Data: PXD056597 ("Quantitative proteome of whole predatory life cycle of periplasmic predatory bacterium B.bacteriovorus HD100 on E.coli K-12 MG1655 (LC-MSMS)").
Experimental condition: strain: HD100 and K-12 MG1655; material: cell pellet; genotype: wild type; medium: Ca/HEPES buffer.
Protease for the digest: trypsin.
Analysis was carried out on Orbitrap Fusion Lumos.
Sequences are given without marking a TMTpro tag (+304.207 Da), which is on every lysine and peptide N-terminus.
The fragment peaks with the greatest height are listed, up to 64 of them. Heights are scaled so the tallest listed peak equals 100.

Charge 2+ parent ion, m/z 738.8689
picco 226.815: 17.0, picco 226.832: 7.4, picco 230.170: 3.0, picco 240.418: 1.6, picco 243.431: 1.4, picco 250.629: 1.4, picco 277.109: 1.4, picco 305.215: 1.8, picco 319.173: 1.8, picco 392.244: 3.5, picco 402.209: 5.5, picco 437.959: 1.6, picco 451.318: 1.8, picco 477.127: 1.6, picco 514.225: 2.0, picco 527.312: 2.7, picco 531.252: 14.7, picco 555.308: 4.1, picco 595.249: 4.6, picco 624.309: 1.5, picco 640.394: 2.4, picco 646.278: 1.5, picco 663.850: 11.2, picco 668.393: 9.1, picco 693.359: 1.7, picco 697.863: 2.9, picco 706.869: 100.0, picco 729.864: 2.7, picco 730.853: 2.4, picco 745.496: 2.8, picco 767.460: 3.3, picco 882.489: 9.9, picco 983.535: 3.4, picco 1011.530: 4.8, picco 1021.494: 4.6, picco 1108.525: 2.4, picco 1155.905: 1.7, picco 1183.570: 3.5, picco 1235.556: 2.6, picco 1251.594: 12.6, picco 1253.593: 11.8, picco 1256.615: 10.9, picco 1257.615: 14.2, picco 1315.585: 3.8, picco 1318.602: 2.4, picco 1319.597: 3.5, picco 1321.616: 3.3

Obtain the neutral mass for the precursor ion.
1475.723 Da, where the mass equals 2 times (m/z − 1.00728).

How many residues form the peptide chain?
10 residues long.

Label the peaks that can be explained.
319.173: y3 +GSR
595.249: y5 +EM(+15.99)
392.244: b1 +S
555.308: b2 +Y
668.393: b3 +I
767.460: b4 +V
882.489: b5 +D
1011.530: b6 +E
402.209: y4-CH4SO
531.252: y5-CH4SO
646.278: y6-CH4SO
1021.494: y9-CH4SO
527.312: a2
640.394: a3
983.535: a6
706.869: p-CH4SO^2
729.864: p-H2O^2
305.215: intact tag

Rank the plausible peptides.
SYIVDEM(+15.99)GSR
ID confidence: very strong